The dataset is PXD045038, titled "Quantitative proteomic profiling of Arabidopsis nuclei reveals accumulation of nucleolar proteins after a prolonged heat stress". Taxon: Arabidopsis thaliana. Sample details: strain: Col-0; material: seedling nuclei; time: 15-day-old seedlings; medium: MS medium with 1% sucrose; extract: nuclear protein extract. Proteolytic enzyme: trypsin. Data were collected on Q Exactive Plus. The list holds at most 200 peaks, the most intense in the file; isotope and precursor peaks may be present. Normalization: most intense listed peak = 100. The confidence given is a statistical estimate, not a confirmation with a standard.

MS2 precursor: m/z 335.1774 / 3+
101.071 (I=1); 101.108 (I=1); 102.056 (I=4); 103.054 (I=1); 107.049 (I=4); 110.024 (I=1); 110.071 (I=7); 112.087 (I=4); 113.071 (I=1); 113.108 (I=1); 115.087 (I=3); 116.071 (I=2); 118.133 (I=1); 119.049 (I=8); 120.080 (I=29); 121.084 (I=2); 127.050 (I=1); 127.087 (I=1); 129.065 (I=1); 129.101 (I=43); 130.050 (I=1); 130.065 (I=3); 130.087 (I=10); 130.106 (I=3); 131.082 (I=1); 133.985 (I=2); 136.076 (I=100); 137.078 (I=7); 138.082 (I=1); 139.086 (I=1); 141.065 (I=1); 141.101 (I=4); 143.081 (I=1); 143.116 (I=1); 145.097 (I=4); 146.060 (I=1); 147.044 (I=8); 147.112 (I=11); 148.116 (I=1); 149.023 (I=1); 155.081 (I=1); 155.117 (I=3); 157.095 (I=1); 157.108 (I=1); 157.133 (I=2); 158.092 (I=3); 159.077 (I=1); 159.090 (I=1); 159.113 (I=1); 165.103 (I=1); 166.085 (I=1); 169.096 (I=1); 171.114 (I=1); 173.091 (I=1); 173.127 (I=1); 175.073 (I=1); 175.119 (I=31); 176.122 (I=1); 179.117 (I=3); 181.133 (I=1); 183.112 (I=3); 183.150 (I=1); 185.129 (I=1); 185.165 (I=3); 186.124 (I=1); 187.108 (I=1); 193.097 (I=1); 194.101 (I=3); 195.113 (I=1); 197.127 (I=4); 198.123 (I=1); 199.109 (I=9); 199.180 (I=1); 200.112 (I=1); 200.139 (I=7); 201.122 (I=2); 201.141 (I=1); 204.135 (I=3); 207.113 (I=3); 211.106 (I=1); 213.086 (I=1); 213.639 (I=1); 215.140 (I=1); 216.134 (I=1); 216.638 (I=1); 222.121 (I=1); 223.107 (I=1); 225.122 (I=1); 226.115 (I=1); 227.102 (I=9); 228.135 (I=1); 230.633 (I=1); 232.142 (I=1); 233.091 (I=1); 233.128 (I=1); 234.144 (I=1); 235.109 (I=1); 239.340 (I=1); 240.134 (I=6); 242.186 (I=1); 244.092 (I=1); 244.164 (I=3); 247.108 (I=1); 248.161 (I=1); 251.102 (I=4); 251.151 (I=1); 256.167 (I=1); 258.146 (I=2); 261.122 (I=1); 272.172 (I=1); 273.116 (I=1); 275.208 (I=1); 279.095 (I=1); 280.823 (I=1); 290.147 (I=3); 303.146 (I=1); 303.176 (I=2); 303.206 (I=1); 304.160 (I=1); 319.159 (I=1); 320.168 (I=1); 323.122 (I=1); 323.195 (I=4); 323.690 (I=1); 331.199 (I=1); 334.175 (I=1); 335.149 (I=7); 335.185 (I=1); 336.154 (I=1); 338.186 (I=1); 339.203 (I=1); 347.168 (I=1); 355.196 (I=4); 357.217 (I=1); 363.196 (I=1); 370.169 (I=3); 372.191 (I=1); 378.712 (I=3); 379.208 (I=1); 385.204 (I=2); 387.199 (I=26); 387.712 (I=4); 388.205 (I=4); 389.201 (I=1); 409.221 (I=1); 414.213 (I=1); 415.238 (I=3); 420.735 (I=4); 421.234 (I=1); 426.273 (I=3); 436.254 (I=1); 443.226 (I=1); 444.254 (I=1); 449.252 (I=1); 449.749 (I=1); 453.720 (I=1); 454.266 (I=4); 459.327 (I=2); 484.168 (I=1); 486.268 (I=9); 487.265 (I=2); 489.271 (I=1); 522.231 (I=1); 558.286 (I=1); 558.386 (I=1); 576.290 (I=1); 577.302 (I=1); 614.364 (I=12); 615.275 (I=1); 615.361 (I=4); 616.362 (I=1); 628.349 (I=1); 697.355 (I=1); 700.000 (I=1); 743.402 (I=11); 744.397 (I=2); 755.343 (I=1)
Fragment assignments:
101.108  K immonium
102.056  E immonium
112.087  R-NH3 immonium
136.076  Y immonium
137.078  Y immonium isotope
138.082  Y immonium 2nd isotope
157.108  y1-H2O+
158.092  y1-NH3+
175.119  y1+
176.122  y1+ isotope
194.101  y3++
197.127  int(VP)
199.109  int(PE-CO)
200.112  int(PE-CO) isotope
213.086  int(PD)
227.102  int(PE)
233.128  a2+
240.134  int(EK-H2O)
258.146  int(EK)
261.122  b2+
280.823  y7+++
290.147  y2+
339.203  int(EKV-H2O)
355.196  int(PEK)
357.217  int(EKV)
370.169  y3-NH3+
387.199  y3+
388.205  y3+ isotope
420.735  y7++
421.234  y7++ isotope
454.266  int(PEKV)
486.268  y4+
614.364  y5+
697.355  b6-NH3+
743.402  y6+
First choice: YPEKVPDR
Conf.: very strong, 99%
Chemical formula: C45H70N12O14
Error: -3.1 ppm
Share of listed intensity explained: 47%
Observed mass: 1002.510 Da
Order taken from the database: none